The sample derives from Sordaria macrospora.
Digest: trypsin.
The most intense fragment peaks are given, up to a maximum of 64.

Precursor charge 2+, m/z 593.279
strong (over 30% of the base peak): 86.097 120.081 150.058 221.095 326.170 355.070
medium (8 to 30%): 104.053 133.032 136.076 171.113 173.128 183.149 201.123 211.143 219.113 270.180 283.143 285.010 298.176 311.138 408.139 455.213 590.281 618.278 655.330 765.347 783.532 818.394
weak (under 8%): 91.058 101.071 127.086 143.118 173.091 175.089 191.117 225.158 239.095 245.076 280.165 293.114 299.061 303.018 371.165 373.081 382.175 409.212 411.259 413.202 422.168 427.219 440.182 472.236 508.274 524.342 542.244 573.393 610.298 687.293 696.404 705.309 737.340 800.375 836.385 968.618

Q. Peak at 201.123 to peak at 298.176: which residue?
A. The gap is 97.053, which matches proline (P), residue mass 97.053.

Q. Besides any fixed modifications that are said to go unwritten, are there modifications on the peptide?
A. Modifications to report: none.

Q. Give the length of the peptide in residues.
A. 10 residues.

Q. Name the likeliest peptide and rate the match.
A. LSPLDEYFAM
Estimated confidence: 0.99

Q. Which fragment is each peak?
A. 86.10 = Imm-L/I, 104.05 = Imm-M, 120.08 = Imm-F, 136.08 = Imm-Y, 150.06 = y1, 173.13 = a2, 183.15 = internal-PL-CO, 191.12 = internal-FA-CO, 201.12 = b2, 211.14 = internal-PL, 219.11 = internal-FA, 221.10 = y2, 245.08 = internal-DE, 270.18 = a3, 280.17 = b3-H2O, 283.14 = internal-YF-CO, 293.11 = internal-EY, 298.18 = b3, 311.14 = internal-YF, 326.17 = internal-PLD, 382.18 = internal-YFA, 408.14 = internal-DEY, 411.26 = b4, 413.20 = internal-SPLD, 422.17 = internal-EYF-H2O, 440.18 = internal-EYF, 455.21 = internal-PLDE, 508.27 = b5-H2O, 618.28 = internal-PLDEY, 655.33 = b6, 765.35 = internal-PLDEYF, 800.38 = b7-H2O, 818.39 = b7

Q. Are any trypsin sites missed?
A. No.